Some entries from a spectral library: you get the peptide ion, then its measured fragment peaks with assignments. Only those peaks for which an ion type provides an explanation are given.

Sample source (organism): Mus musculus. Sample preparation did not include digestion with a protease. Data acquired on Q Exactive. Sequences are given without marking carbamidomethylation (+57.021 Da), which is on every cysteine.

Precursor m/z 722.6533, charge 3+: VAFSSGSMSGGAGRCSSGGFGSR
101.0713 (2.7%) [internal GA-CO]; 120.0807 (36.0%) [immonium F]; 129.0655 (2.6%) [internal GA]; 133.0432 (2.0%) [immonium C(cam)]; 143.1176 (14.2%) [a2]; 171.1122 (16.4%) [b2]
175.1185 (2.3%) [y1]; 191.1173 (2.8%) [internal AF-CO]; 207.1122 (6.3%) [internal FS-CO]; 219.1125 (2.3%) [internal AF]; 235.1071 (4.5%) [internal FS]; 318.1802 (3.2%) [b3]
580.2837 (1.5%) [y6]; 667.3114 (1.5%) [y7]; 914.3745 (1.7%) [y9]; 924.8865 (7.3%) [y20++]; 998.4227 (3.3%) [y21++]; 1110.4734 (1.3%) [y11-NH3]
1127.4979 (2.9%) [y11]; 1255.5494 (3.9%) [y13]; 1312.5743 (16.1%) [y14]; 1399.6086 (30.5%) [y15]; 1530.6470 (20.5%) [y16]; 1617.6801 (20.7%) [y17]
1674.6995 (58.3%) [y18]; 1743.7264 (11.4%) [y19-H2O]; 1761.7336 (80.7%) [y19]; 1830.7509 (12.2%) [b20-NH3]; 1848.7651 (100.0%) [y20]; 1977.8169 (9.5%) [y21-H2O]
1995.8376 (65.0%) [y21]; 2066.8638 (26.3%) [y22]
Est. probability: 0.99

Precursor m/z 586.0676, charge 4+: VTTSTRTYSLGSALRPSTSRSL
136.0755 (1.1%) [immonium Y]; 173.1283 (7.6%) [a2]; 183.1124 (1.2%) [b2-H2O]; 201.1227 (4.8%) [b2]; 714.3797 (1.6%) [y20+++]; 747.3984 (4.0%) [b7]
886.4707 (1.1%) [y8-NH3]; 997.4924 (1.0%) [b9]; 1016.5831 (1.3%) [y9]; 1087.6226 (1.6%) [y10]; 1174.6494 (3.1%) [y11]; 1213.6656 (1.2%) [y12-H2O]
1231.6724 (17.1%) [y12]; 1344.7554 (3.5%) [y13]; 1431.7849 (5.8%) [y14]; 1594.8459 (2.1%) [b15]; 1695.8977 (3.3%) [y16]; 1936.0068 (1.1%) [y18-NH3]
1953.0461 (4.7%) [y18]; 2023.0522 (1.2%) [y19-NH3]; 2040.0699 (18.9%) [y19]; 2123.1094 (8.6%) [b20]; 2141.1147 (100.0%) [y20]; 2224.1582 (7.2%) [y21-H2O]
2242.1689 (61.1%) [y21]
Est. probability: 0.99

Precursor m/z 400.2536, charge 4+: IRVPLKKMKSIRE
102.0553 (1.4%) [immonium E]; 253.1654 (6.2%) [b2-NH3]; 257.1976 (1.0%) [internal KK]; 260.1425 (1.9%) [internal KM]; 270.1918 (8.3%) [b2]; 304.1605 (3.5%) [y2]
341.2652 (3.2%) [a3]; 369.2597 (22.6%) [b3]; 388.2374 (2.3%) [internal KKM]; 417.2449 (4.8%) [y3]; 418.2980 (1.2%) [b7++]; 438.3177 (5.2%) [a4]
466.3134 (3.7%) [b4]; 486.2643 (2.2%) [y4-H2O]; 501.3003 (1.2%) [y8-H2O++]; 504.2776 (15.9%) [y4]; 516.3308 (2.0%) [internal KKMK]; 551.4020 (5.8%) [a5]
579.3971 (4.8%) [b5]; 632.3694 (6.5%) [y5]; 707.4929 (3.6%) [b6]; 763.4106 (6.4%) [y6]; 874.4741 (2.6%) [y7-NH3]; 891.5033 (13.3%) [y7]
966.6271 (2.6%) [b8]; 1002.5760 (4.9%) [y8-NH3]; 1019.6011 (18.9%) [y8]; 1094.7295 (19.7%) [b9]; 1132.6869 (5.8%) [y9]; 1484.9094 (3.6%) [y12]
1597.9915 (100.0%) [precursor]
Est. probability: 0.99